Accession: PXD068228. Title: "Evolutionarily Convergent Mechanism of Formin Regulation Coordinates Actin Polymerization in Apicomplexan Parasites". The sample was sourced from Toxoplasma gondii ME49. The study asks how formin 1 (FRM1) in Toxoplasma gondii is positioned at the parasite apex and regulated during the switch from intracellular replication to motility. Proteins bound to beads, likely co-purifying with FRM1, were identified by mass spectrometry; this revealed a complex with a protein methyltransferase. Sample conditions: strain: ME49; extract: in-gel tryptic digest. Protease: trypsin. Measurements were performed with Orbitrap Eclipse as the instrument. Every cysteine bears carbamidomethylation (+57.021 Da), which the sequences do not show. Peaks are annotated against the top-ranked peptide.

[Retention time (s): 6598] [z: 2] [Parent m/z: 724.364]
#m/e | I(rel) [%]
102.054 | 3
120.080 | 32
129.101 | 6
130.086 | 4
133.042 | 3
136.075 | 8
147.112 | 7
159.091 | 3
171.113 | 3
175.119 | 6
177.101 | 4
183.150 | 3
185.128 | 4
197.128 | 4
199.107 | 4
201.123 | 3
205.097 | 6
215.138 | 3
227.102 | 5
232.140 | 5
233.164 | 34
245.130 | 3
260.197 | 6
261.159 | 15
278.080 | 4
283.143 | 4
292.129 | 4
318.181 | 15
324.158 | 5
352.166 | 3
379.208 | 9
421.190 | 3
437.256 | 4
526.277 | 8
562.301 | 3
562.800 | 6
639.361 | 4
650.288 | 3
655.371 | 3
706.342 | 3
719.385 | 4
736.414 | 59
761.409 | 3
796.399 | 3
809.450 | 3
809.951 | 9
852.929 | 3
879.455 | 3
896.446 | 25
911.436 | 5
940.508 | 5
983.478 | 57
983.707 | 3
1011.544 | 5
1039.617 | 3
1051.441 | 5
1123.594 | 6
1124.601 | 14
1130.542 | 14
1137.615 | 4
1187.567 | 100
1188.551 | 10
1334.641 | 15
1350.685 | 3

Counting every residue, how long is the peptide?
Residues: 12.

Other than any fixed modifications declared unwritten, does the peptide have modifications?
No, none.

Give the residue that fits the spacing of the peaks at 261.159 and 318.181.
Taking the difference yields 57.022, in agreement with glycine (G), residue mass 57.021.

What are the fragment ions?
175.119 is y1+ +R, 232.140 is y2+ +G, 379.208 is y3+ +F, 526.277 is y4+ +F, 639.361 is y5+ +L, 736.414 is y6+ +P, 896.446 is y7+ +C, 983.478 is y8+ +S, 1130.542 is y9+ +F, 1187.567 is y10+ +G, 1334.641 is y11+ +F, 261.159 is b2+ +IF, 318.181 is b3+ +G, 719.385 is y6-NH3+, 233.164 is a2+, 177.101 is int. FG-CO, 205.097 is int. FG, 292.129 is int. GFS, 352.166 is int. FGF, 562.301 is int. PLFFG, 120.080 is imm. F, 133.042 is imm. C(cam)

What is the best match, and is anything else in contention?
* IFGFSCPLFFGR	almost certain

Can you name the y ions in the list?
y1, y2, y3, y4, y5, y6, y7, y8, y9, y10 and y11.

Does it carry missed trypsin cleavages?
There are none.

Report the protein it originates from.
Acyltransferase (TGME49_226370, A0A125YU58), residues 300 to 311.